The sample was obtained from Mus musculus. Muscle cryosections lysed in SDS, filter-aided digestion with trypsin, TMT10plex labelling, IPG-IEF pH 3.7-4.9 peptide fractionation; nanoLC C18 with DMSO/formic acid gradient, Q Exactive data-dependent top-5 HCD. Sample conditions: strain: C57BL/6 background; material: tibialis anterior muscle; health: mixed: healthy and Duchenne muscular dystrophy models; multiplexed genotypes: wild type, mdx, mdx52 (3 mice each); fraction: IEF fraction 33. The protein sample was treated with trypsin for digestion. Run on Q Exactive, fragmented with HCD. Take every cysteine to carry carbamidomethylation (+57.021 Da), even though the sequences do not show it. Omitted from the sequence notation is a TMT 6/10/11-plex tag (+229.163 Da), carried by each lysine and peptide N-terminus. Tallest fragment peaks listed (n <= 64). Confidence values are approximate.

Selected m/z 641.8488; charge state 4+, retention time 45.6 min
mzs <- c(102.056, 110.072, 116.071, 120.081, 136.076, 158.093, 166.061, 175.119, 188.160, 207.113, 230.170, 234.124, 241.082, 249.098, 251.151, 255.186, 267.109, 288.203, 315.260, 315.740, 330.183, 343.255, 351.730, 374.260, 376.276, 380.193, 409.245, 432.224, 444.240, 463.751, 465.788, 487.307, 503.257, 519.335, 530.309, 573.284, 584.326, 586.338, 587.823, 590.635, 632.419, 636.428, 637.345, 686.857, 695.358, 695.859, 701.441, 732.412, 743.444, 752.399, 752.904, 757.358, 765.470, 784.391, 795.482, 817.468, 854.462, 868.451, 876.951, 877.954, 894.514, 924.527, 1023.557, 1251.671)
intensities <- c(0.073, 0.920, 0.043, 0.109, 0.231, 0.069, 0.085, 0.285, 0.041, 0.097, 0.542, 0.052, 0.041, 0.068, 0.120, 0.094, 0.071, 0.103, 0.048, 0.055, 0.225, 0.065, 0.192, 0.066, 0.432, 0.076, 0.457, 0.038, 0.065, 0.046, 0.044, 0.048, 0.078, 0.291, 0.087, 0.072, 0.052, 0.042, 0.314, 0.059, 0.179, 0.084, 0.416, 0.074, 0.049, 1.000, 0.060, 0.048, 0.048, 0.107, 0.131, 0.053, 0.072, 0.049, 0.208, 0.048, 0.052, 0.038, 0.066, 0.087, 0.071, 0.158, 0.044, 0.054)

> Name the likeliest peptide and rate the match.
{"KDDLEDTDIHEYLE[+14.0157]K": "highly likely, 90%"}

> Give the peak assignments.
imm. E (102.06), imm. H (110.07), imm. Y (136.08), whole tag (230.17), internal HE-18 (249.10), internal IH (251.15), internal HE (267.11), b2^2 (351.73), y1 (376.28), internal IHE (380.19), b3^2 (409.25), b4^2 (465.79), y2 (519.34), b5^2 (530.31), b6^2 (587.82), b11^3 (590.64), y3 (632.42), parent-18^4 (637.35), b8-18^2 (686.86), b8^2 (695.86), b9^2 (752.40), b9^2+i (752.90), y4 (795.48), y5 (924.53)

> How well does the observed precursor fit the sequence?
The computed m/z is 641.8479; the error is therefore +1.4 ppm.

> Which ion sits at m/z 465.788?
m/z 465.788 represents b4^2, namely the first 4 residues (KDDL), charge 2+.

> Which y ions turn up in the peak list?
y1, y2, y3, y4 and y5.